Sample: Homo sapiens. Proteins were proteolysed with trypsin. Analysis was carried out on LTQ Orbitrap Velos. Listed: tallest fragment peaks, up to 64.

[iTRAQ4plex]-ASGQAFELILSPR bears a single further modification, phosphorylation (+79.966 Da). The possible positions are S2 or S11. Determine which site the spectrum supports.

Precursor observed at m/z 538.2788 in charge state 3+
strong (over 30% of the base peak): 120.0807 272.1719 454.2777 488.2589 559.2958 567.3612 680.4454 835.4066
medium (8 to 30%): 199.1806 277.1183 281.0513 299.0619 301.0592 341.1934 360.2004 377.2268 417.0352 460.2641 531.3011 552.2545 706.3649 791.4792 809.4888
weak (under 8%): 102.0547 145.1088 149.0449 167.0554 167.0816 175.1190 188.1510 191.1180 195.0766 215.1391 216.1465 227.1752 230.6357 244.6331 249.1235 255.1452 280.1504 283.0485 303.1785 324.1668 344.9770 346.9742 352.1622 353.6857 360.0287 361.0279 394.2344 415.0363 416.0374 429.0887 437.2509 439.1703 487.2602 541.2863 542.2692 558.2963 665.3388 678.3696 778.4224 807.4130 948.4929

The modification lies on S11, hence [iTRAQ4plex]-ASGQAFELILS[Phospho]PR. ion(s): b(4) at 488.2589, b(5) at 559.2958 and b(7) at 835.4066 | fits: S11 | does not fit: S2.

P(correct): 0.99
What each peak is: 559.2958 = b(5), 488.2589 = b(4), 454.2777 = y(4)-H3PO4, 120.0807 = imm(F), 272.1719 = y(2), 567.3612 = y(5)-H3PO4, 680.4454 = y(6)-H3PO4, 835.4066 = b(7), 706.3649 = b(6), 809.4888 = y(7)-H3PO4, 341.1934 = y(3)-H3PO4, 460.2641 = a(4), 277.1183 = FE internal, 531.3011 = a(5), 360.2004 = b(3), 199.1806 = LI-CO internal, 552.2545 = y(4), 665.3388 = y(5), 678.3696 = a(6), 175.1190 = y(1), 439.1703 = y(3), 102.0547 = imm(E), 216.1465 = b(1), 324.1668 = y(5)-H2O^2+, 778.4224 = y(6), 542.2692 = b(5)-NH3, 249.1235 = FE-CO internal, 807.4130 = a(7), 948.4929 = b(8), 255.1452 = y(2)-NH3, 303.1785 = b(2), 188.1510 = a(1), 145.1088 = intact tag, 227.1752 = LI internal, 541.2863 = b(5)-H2O